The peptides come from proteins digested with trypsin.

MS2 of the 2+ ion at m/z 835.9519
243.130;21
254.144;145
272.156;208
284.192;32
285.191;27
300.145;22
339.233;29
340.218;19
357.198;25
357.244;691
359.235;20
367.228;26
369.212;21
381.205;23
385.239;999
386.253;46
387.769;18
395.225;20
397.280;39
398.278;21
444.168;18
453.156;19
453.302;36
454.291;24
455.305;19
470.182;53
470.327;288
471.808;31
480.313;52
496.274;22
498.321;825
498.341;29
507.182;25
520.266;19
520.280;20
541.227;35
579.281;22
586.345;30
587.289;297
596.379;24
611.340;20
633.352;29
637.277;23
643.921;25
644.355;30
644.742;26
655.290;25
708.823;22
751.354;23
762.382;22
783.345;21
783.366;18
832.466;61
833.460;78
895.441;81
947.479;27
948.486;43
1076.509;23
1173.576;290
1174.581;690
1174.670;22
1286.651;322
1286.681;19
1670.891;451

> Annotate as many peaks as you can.
y4 520.28, y5 633.35, y7 832.47, y8 947.48, y9 1076.51, y10 1173.58, y10 2+ 587.29, y11 1286.65, b3 272.16, b4 385.24, b5 498.32, b3-H2O 254.14, b4-H2O 367.23, b5-H2O 480.31, a4 357.24, a5 470.33, parent 1670.89, int IE 243.13, int GII 284.19, int EDQA 444.17, int PEDQ 470.18

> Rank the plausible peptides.
LTGIIPEDQAIELMK
P(correct): 0.99